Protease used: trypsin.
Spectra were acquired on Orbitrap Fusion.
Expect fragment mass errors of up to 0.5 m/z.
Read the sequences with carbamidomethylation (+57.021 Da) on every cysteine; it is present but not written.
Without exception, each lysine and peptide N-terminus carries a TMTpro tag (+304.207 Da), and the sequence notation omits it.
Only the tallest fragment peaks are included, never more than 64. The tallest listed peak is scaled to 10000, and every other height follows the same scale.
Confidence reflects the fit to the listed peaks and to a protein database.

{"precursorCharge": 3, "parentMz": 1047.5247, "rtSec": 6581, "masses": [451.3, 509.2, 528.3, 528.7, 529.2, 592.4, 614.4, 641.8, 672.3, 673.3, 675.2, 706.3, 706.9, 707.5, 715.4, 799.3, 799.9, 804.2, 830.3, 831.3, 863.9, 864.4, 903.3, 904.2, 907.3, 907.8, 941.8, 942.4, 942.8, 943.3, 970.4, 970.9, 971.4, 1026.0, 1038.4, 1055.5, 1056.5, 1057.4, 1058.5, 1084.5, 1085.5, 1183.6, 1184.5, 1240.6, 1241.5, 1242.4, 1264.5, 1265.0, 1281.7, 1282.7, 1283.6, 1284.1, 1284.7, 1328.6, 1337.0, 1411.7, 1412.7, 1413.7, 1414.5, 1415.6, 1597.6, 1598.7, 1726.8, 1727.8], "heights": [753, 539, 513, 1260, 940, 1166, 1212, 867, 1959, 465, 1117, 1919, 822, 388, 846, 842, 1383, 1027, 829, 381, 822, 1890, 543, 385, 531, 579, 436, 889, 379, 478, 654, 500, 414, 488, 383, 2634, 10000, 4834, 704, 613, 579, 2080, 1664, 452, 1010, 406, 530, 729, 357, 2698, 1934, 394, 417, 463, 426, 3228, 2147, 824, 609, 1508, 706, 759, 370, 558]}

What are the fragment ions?
ion	m/z
y1 +K	451.3
y2 +Y	614.4
y3 +T	715.4
y6 +PEN	1055.5
y6^2+	528.7
y8 +GQ	1240.6
b2 +GF	509.2
b3 +Y	672.3
b7	1084.5
b9 +VV	1282.7
b9^2+	641.8
b10 +E	1411.7
b10^2+	706.3
b11 +W	1597.6
b11^2+	799.3
b12 +E	1726.8
b12^2+	864.4
b13^2+ +S	907.3
y6-17	1038.4
a7	1056.5
y7^2+ or b8^2+	592.4
b14-18^2+ or b14-17^2+	942.4
y7 or b8	1183.6
b3 isotope	673.3
b9 isotope	1283.6
b10 isotope	1412.7
b11 isotope	1598.7

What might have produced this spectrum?
GFYPSDIVVEWESSGQPENTYK
Confidence: strong

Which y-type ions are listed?
y1, y2, y3, y6 and y8.

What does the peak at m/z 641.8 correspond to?
m/z 641.8, ion b9^2+, the first 9 residues (GFYPSDIVV), charge 2+.

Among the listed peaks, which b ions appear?
b2, b3, b7, b9, b10, b11, b12 and b13.

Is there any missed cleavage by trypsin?
None were missed.